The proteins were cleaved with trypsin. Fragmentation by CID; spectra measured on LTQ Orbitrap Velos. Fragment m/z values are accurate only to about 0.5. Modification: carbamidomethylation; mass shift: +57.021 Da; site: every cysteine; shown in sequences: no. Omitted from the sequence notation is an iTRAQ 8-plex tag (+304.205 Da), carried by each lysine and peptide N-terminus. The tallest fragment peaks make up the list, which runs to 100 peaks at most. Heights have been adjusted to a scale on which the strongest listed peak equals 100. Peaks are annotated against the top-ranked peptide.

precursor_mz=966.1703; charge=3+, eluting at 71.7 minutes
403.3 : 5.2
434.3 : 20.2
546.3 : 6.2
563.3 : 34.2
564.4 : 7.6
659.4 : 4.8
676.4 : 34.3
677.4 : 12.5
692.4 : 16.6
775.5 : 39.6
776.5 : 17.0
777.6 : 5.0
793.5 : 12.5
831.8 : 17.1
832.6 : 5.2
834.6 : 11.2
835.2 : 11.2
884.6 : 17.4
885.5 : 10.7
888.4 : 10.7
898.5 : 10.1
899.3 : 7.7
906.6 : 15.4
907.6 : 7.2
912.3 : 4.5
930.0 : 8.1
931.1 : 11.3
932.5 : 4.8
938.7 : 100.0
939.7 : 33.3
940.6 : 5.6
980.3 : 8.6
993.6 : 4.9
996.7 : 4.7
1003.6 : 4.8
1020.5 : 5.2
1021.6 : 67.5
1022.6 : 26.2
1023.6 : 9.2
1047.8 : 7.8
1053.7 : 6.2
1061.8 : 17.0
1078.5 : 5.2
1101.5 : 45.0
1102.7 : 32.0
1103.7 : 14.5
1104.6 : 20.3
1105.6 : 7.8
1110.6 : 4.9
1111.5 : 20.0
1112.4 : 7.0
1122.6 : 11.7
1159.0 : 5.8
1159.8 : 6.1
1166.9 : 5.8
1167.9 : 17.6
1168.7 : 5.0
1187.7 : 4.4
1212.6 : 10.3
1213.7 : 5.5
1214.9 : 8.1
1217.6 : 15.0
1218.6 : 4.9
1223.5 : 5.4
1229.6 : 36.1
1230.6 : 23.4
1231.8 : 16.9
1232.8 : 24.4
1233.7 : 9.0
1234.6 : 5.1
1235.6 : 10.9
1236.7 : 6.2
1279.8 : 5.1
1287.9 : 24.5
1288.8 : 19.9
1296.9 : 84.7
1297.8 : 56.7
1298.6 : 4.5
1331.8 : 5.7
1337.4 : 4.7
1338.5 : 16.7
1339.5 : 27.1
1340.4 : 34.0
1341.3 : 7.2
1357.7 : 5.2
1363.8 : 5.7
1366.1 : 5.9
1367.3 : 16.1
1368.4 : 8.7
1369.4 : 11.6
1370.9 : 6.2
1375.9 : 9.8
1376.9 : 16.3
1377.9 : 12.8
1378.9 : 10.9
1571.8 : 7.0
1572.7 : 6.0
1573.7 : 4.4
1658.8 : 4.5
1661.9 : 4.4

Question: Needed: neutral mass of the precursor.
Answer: The neutral mass is 2895.489 Da, from (m/z − 1.00728) × 3.

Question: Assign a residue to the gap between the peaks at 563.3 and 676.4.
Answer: Delta = 113.1; match: leucine or isoleucine (L/I) (residue mass 113.1).

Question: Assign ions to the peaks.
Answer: 403.3 y3; 434.3 b1; 563.3 y4; 564.4 y4 isotope; 659.4 y5-NH3; 676.4 y5; 677.4 y5 isotope; 692.4 b3; 775.5 y6; 776.5 y6 isotope; 793.5 b4; 831.8 y10++; 834.6 b9++; 888.4 b5-H2O or y11++; 898.5 b10++; 906.6 b5; 907.6 b5 isotope; 938.7 y12++ or y7; 980.3 b11++; 1003.6 b6-H2O; 1021.6 b6; 1022.6 b6 isotope; 1061.8 b12++; 1101.5 y8; 1102.7 y8 isotope; 1104.6 b7-H2O; 1105.6 b7-H2O isotope; 1111.5 b13++; 1122.6 b7; 1167.9 y16++ or b14++; 1212.6 y9-NH3; 1213.7 y9-NH3 isotope; 1217.6 b8-H2O; 1218.6 b8-H2O isotope; 1229.6 y9; 1230.6 y9 isotope; 1235.6 b8; 1236.7 b8 isotope; 1661.9 y10

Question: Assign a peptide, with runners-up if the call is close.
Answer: EEETLDTIKQYYVLCNNR [0.99]

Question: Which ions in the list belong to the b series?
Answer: b1, b3, b4, b5, b6, b7, b8, b9, b10, b11, b12 and b13.

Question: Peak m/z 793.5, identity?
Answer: m/z 793.5 is due to b4, that is, the first 4 residues (EEET), charge 1+.